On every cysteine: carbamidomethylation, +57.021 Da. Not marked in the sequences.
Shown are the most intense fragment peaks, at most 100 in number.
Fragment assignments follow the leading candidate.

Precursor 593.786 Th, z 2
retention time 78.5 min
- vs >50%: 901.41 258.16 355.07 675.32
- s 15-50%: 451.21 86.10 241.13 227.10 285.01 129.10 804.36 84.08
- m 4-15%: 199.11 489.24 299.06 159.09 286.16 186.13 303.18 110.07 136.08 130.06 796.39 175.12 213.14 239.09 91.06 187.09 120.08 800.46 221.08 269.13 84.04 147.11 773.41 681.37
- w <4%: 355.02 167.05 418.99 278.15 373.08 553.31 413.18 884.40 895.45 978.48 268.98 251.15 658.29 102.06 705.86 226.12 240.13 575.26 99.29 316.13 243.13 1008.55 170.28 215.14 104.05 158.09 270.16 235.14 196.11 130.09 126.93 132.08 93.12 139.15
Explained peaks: 175.12 (y1), 303.18 (y2), 489.24 (y4), 675.32 (y5), 804.36 (y6), 901.41 (y7), 451.21 (y7 2+), 286.16 (b2), 884.40 (b7), 158.09 (y1-NH3), 658.29 (y5-NH3), 258.16 (a2), 199.11 (int PE-CO), 227.10 (int PE), 316.13 (int EW), 413.18 (int PEW), 84.04 (immonium E-H2O), 102.06 (immonium E), 159.09 (immonium W)
Putative IDs:
* WVPEWGEQR - very high
Calculated mass: 1185.5567 Da; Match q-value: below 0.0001; Protein: Isoleucine--tRNA ligase (ileS, A0ABM5LW45); Taxon: Bacillus atrophaeus; Measured neutral mass: 1185.557 Da; Stretches of unproven order: W1-V2, G6-E7

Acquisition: Taxonomy: Bacillus atrophaeus ATCC 9372. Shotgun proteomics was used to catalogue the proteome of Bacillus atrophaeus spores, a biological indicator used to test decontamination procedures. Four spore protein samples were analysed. Experimental condition: strain: ATCC 9372; material: spores; extract: SDS-PAGE single band, trypsin digest. For digestion, trypsin was used. Acquired on Q Exactive HF.